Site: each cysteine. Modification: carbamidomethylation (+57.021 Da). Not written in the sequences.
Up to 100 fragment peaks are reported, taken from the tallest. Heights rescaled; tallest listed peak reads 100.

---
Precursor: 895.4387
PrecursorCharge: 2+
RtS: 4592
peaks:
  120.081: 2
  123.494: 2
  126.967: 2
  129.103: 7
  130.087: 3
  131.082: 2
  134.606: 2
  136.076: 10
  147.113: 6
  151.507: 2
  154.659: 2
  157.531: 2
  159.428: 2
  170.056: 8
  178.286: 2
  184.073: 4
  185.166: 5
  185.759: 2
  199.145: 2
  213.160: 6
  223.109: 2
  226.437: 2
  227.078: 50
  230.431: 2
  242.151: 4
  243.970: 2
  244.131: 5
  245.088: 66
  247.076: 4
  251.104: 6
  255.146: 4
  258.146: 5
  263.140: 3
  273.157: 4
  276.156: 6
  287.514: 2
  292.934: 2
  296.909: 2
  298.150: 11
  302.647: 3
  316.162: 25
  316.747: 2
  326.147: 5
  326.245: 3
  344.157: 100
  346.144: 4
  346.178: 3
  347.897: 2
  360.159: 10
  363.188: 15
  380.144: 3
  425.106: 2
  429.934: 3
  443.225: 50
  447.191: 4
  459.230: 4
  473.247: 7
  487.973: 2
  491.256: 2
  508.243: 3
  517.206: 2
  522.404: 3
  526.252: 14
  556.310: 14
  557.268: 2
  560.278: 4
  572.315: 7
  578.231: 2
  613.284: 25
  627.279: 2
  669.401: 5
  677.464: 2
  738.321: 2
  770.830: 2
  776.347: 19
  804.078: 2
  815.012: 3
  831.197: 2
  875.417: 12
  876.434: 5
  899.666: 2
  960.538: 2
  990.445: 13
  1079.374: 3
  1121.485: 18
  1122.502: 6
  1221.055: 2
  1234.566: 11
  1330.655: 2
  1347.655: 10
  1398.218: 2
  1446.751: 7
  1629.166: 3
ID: [Carbamyl]-GSGVVIIMDVYSYSEK
Chance of being right: 99%
Molecular formula: C79H124N18O27S; Calculated mass: 1788.8604 Da; Precursor mass error: +1.4 ppm; Matched intensity: 78%; Source protein: Peroxisomal multifunctional enzyme type 2 (HSD17B4, P51659); Taxon: Homo sapiens; Observed mass: 1788.863 Da
Peak labels:
ion	m/z
y1-H2O+	129.103
y1-NH3+	130.087
immonium Y	136.076
y1+	147.113
b2-H2O+	170.056
VI-CO internal	185.166
VV internal	199.145
VI internal	213.160
YS-CO internal	223.109
b3-H2O+	227.078
SGV internal	244.131
b3+	245.088
MD internal	247.076
YS internal	251.104
y2-H2O+	258.146
VY internal	263.140
y2+	276.156
a4+	316.162
b4-H2O+	326.147
VII internal	326.245
b4+	344.157
MDV internal	346.144
IMD internal	360.159
y3+	363.188
YSE internal	380.144
b5+	443.225
IMDV internal	459.230
IIMD internal	473.247
y4-H2O+	508.243
y4+	526.252
b6+	556.310
y5+	613.284
b7+	669.401
y6+	776.347
y7+	875.417
y8+	990.445
y9+	1121.485
y10+	1234.566
y11+	1347.655

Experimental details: Sample from Homo sapiens. Sample conditions: clinical group: histologically normal; time: adult; material: monocytes; extract: basic reversed-phase peptide fractionation; method: basic reversed-phase fractionation, LTQ Orbitrap Elite; fraction: 23. Peptides were generated by digestion with trypsin. Ions fragmented via HCD.